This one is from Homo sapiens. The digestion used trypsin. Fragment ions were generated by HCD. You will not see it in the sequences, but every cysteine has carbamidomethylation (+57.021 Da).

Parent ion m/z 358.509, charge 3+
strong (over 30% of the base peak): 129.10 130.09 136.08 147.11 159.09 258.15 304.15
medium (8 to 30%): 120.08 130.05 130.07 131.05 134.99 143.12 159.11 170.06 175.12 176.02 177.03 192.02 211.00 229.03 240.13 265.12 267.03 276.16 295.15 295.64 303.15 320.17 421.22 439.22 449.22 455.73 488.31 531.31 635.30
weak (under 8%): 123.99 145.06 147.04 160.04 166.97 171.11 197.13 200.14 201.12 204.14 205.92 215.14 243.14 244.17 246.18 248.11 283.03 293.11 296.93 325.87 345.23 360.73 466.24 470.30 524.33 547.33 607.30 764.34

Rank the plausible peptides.
YREWYEK (0.99)

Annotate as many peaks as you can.
m/z 136.08: immonium Y
m/z 304.15: y(6)^3
m/z 147.11: y(1)
m/z 129.10: y(1)-18
m/z 130.09: y(1)-17
m/z 159.09: immonium W
m/z 258.15: y(2)-18
m/z 439.22: y(3)
m/z 303.15: b(2)-17
m/z 449.22: b(3)
m/z 276.16: y(2)
m/z 455.73: y(6)^2
m/z 320.17: b(2)
m/z 635.30: b(4)
m/z 265.12: YE-28 internal
m/z 421.22: a(3)
m/z 607.30: a(4)
m/z 293.11: YE internal